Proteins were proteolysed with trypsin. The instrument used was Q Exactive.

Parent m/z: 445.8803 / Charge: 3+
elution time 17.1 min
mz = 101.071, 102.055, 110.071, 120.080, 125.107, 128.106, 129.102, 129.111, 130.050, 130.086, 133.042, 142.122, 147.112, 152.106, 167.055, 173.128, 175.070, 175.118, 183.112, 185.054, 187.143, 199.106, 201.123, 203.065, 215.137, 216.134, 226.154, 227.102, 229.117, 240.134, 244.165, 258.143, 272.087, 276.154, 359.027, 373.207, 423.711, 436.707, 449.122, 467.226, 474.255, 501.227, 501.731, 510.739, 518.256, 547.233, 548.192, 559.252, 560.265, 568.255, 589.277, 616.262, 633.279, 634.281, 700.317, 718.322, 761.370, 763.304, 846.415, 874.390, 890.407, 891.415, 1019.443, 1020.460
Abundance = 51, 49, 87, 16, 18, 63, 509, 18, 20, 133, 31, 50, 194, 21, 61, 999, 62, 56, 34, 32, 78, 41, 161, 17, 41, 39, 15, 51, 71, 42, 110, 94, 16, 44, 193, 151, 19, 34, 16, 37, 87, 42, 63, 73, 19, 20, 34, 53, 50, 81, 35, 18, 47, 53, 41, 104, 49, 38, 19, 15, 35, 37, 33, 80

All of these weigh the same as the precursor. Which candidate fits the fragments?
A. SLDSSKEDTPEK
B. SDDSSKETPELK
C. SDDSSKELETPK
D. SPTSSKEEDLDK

A

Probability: 0.99
Ion assignments:
  102.06 immonium E
  129.10 y1-H2O+
  130.09 y1-NH3+
  147.11 y1+
  173.13 a2+
  175.07 internal SS
  183.11 b2-H2O+
  185.05 internal DS-H2O
  199.11 internal TP
  201.12 b2+
  203.07 internal DS
  216.13 internal SK
  227.10 internal PE
  229.12 y4-NH3++
  258.14 y2-H2O+
  276.15 y2+
  373.21 y3+
  423.71 y7++
  467.23 y8++
  474.26 y4+
  501.73 y9-H2O++
  510.74 y9++
  559.25 y10-H2O++
  568.26 y10++
  589.28 y5+
  700.32 y6-H2O+
  718.32 y6+
  846.42 y7+